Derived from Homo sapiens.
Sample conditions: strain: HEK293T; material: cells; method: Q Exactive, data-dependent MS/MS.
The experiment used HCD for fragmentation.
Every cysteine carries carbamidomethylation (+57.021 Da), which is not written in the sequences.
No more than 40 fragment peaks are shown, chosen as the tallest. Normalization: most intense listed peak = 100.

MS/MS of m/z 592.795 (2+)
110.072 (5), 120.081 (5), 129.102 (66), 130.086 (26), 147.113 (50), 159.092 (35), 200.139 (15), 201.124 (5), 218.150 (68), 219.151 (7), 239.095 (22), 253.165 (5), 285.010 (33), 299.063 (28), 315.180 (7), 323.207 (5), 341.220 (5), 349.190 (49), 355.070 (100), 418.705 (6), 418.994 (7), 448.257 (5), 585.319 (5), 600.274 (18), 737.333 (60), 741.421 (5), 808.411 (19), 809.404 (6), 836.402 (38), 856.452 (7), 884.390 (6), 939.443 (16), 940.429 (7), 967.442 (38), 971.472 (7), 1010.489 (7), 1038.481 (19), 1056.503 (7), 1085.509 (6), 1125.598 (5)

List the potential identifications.
VNDDRHVMAK, 99%

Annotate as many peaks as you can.
218.150 y2 | 129.102 y1-H2O | 737.333 b6 | 147.113 y1 | 349.190 y3 | 967.442 b8 | 836.402 b7 | 130.086 y1-NH3 | 808.411 a7 | 1038.481 b9 | 600.274 b5 | 939.443 a8 | 200.139 y2-H2O | 971.472 y8 | 219.151 y2 iso1 | 856.452 y7 | 1010.489 a9 | 418.705 b7^2 | 1085.509 y9 | 741.421 y6 | 201.124 y2-NH3 | 110.072 imm(H) | 585.319 y5 | 448.257 y4

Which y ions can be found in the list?
y1, y2, y3, y4, y5, y6, y7, y8 and y9.

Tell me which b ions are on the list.
b5, b6, b7, b8 and b9.

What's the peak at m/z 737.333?
What appears at m/z 737.333 is b6, namely the first 6 residues (VNDDRH), charge 1+.